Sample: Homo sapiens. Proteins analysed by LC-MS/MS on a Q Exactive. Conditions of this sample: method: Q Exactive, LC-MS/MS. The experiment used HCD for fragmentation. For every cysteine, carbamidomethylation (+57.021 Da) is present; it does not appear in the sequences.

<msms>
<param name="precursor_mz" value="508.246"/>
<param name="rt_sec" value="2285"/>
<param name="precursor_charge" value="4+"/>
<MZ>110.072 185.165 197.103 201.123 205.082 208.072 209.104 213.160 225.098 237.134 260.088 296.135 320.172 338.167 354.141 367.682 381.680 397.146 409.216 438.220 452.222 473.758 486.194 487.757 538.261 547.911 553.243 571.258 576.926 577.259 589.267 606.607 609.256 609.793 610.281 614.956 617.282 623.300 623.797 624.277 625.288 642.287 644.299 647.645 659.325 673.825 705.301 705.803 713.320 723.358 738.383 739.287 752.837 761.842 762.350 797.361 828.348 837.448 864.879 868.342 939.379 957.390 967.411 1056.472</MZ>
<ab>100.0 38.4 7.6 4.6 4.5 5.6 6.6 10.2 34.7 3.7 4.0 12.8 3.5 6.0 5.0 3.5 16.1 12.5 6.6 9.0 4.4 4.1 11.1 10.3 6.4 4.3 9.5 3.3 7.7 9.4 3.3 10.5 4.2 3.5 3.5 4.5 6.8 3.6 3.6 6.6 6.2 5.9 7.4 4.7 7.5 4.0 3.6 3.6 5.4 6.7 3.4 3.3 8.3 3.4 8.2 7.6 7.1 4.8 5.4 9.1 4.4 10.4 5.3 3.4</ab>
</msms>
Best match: VISHAISEHVEDAGVHSGDA
Confidence: high, 99%
PTMs: none; Molecular formula: C85H132N26O32; Species: Homo sapiens; Neutral mass: 2028.955 Da; Order not shown by the fragments: S3-H4, S7-E8, H16-G18
Assigned peaks:
Imm-H: 110.07
a(2)+: 185.17
int SH-CO: 197.10
int IS: 201.12
y(2)+: 205.08
int HA: 209.10
b(2)+: 213.16
int SH: 225.10
int HV: 237.13
int SGD: 260.09
int SHA: 296.14
int SEH: 354.14
int HSGD: 397.15
y(5)+: 486.19
b(9)++: 487.76
y(18)+++: 606.61
y(7)-H2O+: 624.28
y(7)+: 642.29
y(19)+++: 644.30
b(19)+++: 647.65
b(12)++: 659.33
y(14)++: 705.30
y(14)++ isotope: 705.80
y(8)+: 713.32
b(14)++: 723.36
y(15)-H2O++: 752.84
y(15)++: 761.84
y(16)++: 797.36
y(9)+: 828.35
b(8)+: 837.45
y(10)-H2O+: 939.38
y(10)+: 957.39